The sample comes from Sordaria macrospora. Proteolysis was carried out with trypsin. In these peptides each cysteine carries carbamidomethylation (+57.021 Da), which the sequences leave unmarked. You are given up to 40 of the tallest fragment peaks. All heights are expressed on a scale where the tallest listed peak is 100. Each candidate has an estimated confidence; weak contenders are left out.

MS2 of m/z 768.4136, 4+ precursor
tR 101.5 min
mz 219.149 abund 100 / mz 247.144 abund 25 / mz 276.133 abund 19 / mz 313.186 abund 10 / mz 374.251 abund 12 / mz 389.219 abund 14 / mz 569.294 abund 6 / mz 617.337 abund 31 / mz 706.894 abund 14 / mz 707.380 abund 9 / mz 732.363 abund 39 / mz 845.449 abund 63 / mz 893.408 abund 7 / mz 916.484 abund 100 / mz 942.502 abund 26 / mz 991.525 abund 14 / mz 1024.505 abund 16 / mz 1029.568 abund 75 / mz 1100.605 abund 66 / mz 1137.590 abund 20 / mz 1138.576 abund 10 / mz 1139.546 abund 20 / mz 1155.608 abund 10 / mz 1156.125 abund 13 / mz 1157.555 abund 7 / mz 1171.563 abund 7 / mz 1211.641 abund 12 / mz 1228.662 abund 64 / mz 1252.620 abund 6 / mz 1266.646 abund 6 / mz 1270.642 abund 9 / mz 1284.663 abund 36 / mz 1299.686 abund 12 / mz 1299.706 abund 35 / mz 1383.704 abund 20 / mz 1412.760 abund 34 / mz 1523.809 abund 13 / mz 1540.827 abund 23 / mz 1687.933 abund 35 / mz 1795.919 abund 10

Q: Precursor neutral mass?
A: 3069.625 Da. Working: subtract the proton mass 1.00728 from the m/z, then multiply by 4.

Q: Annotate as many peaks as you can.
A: y8 916.484; a2 219.149; y9 1029.568; y10 1100.605; y11 1228.662; y7 845.449; y6 732.363; y12 1299.706; y5 617.337; b2 247.144; y14 1540.827; b11-H2O 1139.546; int FQ 276.133; y13^2 706.894; int LFQ 389.219; y14-NH3 1523.809; y11-NH3 1211.641; y3 374.251; int QLA 313.186; b12 1270.642; b11 1157.555; b12-H2O 1252.620

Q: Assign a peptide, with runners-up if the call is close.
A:
1. VFGEQTVHSATLLFQLAQALALDQDAKR | 99%

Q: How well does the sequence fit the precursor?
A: The theoretical m/z is 768.4135, which gives an error of +0.2 ppm.

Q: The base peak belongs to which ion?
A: m/z: 916.484 | Ion: y8 | Description: the last 8 residues (ALDQDAKR), charge 1+

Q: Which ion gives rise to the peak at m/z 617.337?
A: The ion observed at m/z 617.337 is y5. It represents the last 5 residues (QDAKR), charge 1+.

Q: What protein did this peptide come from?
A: Clustered mitochondria protein homolog (CLU1, A0A8S8ZTN5), residues 1055 to 1082.